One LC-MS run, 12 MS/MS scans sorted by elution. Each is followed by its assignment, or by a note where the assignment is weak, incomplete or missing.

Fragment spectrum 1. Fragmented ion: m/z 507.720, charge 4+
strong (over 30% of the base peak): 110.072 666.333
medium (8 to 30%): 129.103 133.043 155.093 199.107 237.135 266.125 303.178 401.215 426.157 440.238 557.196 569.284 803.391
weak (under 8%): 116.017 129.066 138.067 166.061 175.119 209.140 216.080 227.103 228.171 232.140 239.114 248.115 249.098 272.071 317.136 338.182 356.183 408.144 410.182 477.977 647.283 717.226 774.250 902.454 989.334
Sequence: HQC[Carbamidomethyl]MC[Carbamidomethyl]GNTHVHPEHAGR (confidence 99%)
Explained peaks:
110.072,H immonium
129.066,AG internal
133.043,C(cam) immonium
175.119,y1
199.107,PE-28 internal
209.140,HV-28 internal
227.103,PE internal
232.140,y2
237.135,HV internal
239.114,TH internal
248.115,b2-18
249.098,b2-17
266.125,b2
303.178,y3
338.182,THV internal
408.144,b3-18
410.182,GNTH internal
426.157,b3
440.238,y4
557.196,b4
569.284,y5
666.333,y6
717.226,b5
774.250,b6
803.391,y7
902.454,y8
989.334,b8

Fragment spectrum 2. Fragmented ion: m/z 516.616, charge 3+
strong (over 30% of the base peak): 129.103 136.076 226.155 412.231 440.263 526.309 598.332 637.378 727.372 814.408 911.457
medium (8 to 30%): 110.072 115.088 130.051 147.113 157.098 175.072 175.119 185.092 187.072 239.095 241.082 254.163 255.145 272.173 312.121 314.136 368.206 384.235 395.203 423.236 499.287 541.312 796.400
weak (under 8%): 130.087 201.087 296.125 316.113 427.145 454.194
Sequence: PRGTPKPSEGTPAPR (confidence 99%)
Explained peaks:
157.098,PS-28 internal
175.119,y1
185.092,PS internal
187.072,EG internal
226.155,PK internal
254.163,b2
255.145,b5^2
272.173,y2
296.125,PSE-18 internal
314.136,PSE internal
384.235,a4
395.203,b4-17
412.231,b4
423.236,y4-17
440.263,y4
541.312,y5
598.332,y6
637.378,b6
727.372,y7
796.400,y8-18
814.408,y8
911.457,y9

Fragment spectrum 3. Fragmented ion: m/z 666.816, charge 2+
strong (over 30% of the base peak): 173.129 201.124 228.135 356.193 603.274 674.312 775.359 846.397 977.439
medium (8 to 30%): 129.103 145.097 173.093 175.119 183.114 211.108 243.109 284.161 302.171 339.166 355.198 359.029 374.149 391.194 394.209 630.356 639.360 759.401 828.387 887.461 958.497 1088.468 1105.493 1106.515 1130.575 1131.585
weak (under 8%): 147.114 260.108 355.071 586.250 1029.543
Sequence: INQMATAPDSQ[Deamidated]R (confidence 99%)
Explained peaks:
145.097,AT-28 internal
173.093,AT internal
175.119,y1
211.108,b2-17
228.135,b2
243.109,NQ internal
260.108,QM internal
339.166,b3-17
356.193,b3
374.149,NQM internal
391.194,y3
586.250,y5-17
603.274,y5
674.312,y6
775.359,y7
828.387,y8-18
846.397,y8
977.439,y9
1088.468,y10-17
1105.493,y10

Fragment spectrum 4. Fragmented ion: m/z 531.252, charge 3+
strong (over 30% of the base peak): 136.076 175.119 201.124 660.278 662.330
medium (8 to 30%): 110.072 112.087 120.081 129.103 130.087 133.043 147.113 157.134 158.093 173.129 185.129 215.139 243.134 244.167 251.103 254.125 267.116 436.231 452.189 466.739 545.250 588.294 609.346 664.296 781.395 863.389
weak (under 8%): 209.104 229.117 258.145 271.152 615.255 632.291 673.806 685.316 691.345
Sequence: DLC[Carbamidomethyl]RDNRPENFR (confidence 99%)
Explained peaks:
112.087,R-17 immonium
120.081,F immonium
133.043,C(cam) immonium
158.093,y1-17
175.119,y1
201.124,a2
229.117,b2
271.152,NR internal
436.231,y3
466.739,y7^2
545.250,b4
660.278,b5
662.330,y5
673.806,y10-17^2

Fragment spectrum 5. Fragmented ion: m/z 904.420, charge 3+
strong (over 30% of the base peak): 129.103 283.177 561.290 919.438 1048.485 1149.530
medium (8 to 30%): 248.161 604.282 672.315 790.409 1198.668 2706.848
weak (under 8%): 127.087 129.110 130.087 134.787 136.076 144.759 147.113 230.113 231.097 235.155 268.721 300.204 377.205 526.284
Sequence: [Carbamyl]-KKPFMLDEEGDTQTEETQPSETK (confidence 90%)
Explained peaks:
129.103,y1-18
130.087,y1-17
147.113,y1
230.113,TQ internal
231.097,TE internal
248.161,y2
283.177,b2-17
300.204,b2
377.205,y3
561.290,y5
604.282,PFMLD internal
672.315,y6-17
919.438,y8
1048.485,y9
1149.530,y10

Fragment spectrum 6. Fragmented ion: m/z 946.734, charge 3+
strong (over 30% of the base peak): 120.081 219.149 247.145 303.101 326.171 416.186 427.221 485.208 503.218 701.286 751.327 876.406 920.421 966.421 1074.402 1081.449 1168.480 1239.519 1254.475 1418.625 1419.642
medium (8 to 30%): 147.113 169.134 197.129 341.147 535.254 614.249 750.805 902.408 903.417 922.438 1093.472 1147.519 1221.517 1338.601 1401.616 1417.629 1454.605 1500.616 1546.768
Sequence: FVEN[Deamidated]GC[Carbamidomethyl]HDNPTLDVASDSQSEMQEK (confidence 70%); or FVENGC[Carbamidomethyl]HDN[Deamidated]PTLDVASDSQSEMQEK (confidence 20%)
Explained peaks (best match):
120.081,F immonium
147.113,y1
219.149,a2
247.145,b2
427.221,PTLD internal
535.254,y4
750.805,b13^2
751.327,y6
966.421,y8
1074.402,b9
1081.449,y9
1168.480,y10
1221.517,y11-18
1239.519,y11
1254.475,b11-18
1338.601,y12
1500.616,b13

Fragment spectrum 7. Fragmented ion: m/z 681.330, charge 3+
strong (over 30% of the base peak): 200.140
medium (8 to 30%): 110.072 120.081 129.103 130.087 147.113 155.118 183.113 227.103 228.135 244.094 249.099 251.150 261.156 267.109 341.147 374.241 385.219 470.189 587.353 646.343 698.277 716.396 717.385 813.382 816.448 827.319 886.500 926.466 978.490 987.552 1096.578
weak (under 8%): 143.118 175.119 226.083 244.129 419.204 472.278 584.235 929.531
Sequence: NLPEN[Deamidated]ENNETGLENVINK (confidence 35%); or NLPENEN[Deamidated]NETGLENVINK (confidence 30%); or NLPENENN[Deamidated]ETGLENVINK (confidence 25%)
Explained peaks (best match):
129.103,y1-18
130.087,y1-17
147.113,y1
200.140,a2
226.083,EN-18 internal
227.103,PE internal
228.135,b2
244.094,EN internal
244.129,y2-17
261.156,y2
374.241,y3
587.353,y5
716.396,y6
886.500,y8
987.552,y9

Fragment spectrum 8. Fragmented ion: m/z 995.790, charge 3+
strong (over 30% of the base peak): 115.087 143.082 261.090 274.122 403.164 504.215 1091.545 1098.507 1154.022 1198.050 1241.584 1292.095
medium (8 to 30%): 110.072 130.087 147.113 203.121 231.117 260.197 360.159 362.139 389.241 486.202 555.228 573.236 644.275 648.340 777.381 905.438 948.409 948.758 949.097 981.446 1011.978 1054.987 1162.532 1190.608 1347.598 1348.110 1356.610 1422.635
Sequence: [Carbamyl]-VMETSAQSSGDHQEQHVSVQEMQELK (confidence 90%)
Explained peaks:
110.072,H immonium
115.087,a1
130.087,y1-17
143.082,b1
147.113,y1
260.197,y2
261.090,ME internal
274.122,b2
362.139,MET internal
389.241,y3
403.164,b3
486.202,b4-18
504.215,b4
573.236,b5-18
644.275,b6-18
648.340,y5
777.381,y6
905.438,y7
1054.987,y18^2
1091.545,y9
1098.507,y19^2
1154.022,y20-17^2
1162.532,y20^2
1190.608,y10
1198.050,y21^2
1241.584,y22^2
1292.095,y23^2
1347.598,y24-18^2
1348.110,y24-17^2
1356.610,y24^2

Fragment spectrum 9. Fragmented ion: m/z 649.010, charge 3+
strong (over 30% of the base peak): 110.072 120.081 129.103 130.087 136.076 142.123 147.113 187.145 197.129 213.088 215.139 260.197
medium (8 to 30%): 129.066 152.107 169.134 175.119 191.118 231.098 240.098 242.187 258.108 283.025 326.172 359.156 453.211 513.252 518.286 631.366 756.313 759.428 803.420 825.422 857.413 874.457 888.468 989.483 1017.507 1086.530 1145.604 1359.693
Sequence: LTEQLDVKEEQIEELK selected as M+1 (confidence 85%); or LTEQ[Deamidated]LDVKEEQIEELK (confidence 5%)
Explained peaks (best match):
129.103,y1-18
130.087,y1-17
147.113,y1
187.145,a2
197.129,b2-18
213.088,TE-18 internal
215.139,b2
231.098,TE internal
240.098,EQ-18 internal
242.187,y2-18
258.108,EQ internal
260.197,y2
326.172,b3-18
359.156,TEQ internal
518.286,y4
631.366,y5
759.428,y6
888.468,y7
1017.507,y8
1145.604,y9
1359.693,y11

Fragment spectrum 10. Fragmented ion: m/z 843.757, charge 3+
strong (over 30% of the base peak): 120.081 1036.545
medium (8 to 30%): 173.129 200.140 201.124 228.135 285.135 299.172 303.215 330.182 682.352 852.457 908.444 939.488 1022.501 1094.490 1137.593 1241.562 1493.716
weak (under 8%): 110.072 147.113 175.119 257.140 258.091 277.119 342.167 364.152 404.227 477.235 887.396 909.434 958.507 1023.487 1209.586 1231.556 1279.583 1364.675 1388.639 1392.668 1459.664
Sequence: ISFELM[Oxidation]REPC[Carbamidomethyl]ITPSGITYDRK (confidence 99%)
Explained peaks:
120.081,F immonium
147.113,y1
173.129,a2
201.124,b2
258.091,PC[Carbamidomethyl] internal
277.119,FE internal
303.215,y2
330.182,b3-18
364.152,SFE internal
477.235,b4
682.352,y5
852.457,y7
939.488,y8
958.507,b8-64
1022.501,b8
1036.545,y9
1137.593,y10
1279.583,b10
1364.675,a11
1392.668,b11
1493.716,b12

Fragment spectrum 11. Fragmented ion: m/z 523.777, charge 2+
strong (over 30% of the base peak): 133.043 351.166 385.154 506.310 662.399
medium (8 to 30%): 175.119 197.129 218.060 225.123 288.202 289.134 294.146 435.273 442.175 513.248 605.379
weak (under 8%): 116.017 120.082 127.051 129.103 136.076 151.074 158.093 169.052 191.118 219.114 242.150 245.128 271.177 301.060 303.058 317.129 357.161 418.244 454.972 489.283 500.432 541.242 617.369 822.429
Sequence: [Gln->pyro-Glu]-QLC[Carbamidomethyl]GVAFLR (confidence 99%)
Explained peaks:
120.082,F immonium
133.043,C(cam) immonium
158.093,y1-17
175.119,y1
191.118,AF-28 internal
197.129,a2
218.060,C[Carbamidomethyl]G internal
219.114,AF internal
225.123,b2
271.177,y2-17
288.202,y2
317.129,C[Carbamidomethyl]GV internal
357.161,a3
385.154,b3
418.244,y3-17
435.273,y3
442.175,b4
489.283,y4-17
506.310,y4
513.248,a5
541.242,b5
605.379,y5
662.399,y6
822.429,y7

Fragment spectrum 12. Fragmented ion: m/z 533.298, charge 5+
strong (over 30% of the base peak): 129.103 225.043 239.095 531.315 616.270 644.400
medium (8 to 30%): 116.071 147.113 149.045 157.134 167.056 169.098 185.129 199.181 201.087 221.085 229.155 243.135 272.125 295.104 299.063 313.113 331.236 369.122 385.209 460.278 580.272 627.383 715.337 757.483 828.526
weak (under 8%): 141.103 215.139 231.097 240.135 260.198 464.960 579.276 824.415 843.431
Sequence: RSEQDVKPKPVDATDPAALIAEALK (confidence 90%)
Explained peaks:
129.103,y1-18
147.113,y1
240.135,PAA internal
260.198,y2
272.125,AEA internal
331.236,y3
385.209,IAEA internal
460.278,y4
531.315,y5
616.270,b5
644.400,y6
715.337,b6
757.483,y7
828.526,y8
843.431,b7

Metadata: Species of origin: Homo sapiens. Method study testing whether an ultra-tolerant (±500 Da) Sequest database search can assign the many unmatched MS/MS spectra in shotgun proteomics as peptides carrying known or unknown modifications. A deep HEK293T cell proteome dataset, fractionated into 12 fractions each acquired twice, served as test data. Experimental condition: strain: HEK293T; material: cells; method: Q Exactive, data-dependent MS/MS. Proteins were subjected to digestion with trypsin. Fragmentation method: HCD.